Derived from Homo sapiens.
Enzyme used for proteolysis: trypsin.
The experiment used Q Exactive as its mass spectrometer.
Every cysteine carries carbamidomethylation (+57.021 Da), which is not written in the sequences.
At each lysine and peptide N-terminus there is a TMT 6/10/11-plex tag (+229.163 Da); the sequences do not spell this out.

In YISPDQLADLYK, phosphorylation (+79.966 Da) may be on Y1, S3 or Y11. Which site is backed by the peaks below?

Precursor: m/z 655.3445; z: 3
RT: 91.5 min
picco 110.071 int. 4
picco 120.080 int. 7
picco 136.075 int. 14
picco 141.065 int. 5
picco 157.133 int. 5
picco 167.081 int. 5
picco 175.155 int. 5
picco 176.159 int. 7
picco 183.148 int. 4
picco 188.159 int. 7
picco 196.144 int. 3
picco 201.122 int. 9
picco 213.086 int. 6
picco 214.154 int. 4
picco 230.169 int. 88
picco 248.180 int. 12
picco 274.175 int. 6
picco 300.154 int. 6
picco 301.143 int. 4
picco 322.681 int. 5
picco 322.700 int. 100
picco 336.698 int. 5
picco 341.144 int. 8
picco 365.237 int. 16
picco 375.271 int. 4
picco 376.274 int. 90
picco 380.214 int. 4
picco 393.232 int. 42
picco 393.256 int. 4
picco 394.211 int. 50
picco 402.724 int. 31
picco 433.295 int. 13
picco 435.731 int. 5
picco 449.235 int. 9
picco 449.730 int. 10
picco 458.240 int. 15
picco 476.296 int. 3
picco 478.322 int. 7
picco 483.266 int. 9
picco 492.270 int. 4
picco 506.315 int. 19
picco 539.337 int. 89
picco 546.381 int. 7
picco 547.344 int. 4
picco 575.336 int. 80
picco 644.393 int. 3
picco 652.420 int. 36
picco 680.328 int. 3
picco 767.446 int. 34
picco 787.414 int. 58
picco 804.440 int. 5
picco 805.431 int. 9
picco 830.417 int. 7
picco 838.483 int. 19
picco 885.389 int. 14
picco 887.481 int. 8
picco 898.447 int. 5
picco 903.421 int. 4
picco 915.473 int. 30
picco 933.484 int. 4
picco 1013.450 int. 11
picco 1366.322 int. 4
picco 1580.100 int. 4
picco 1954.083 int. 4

Assigned site S3: YIS(ph)PDQLADLYK. The ion evidence from b1 at 393.232 and b2 at 506.315 matches a modified S3 and not a modification on Y1. It is S3, and not Y11, that fits y2 at 539.337, y3 at 652.420 and y4 at 767.446.

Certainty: firm, 99%
Ions assigned: y1 (376.274); y2 (539.337); whole tag (230.169); b3-H3PO4 (575.336); b5-H3PO4 (787.414); b1 (393.232); y3 (652.420); y4 (767.446); b6-H3PO4 (915.473); b2 (506.315); y5 (838.483); a1 (365.237); Imm-Y (136.075); b5 (885.389); b6 (1013.450); PDQ internal (341.144); a2 (478.322); LAD internal (300.154); PD internal (213.086)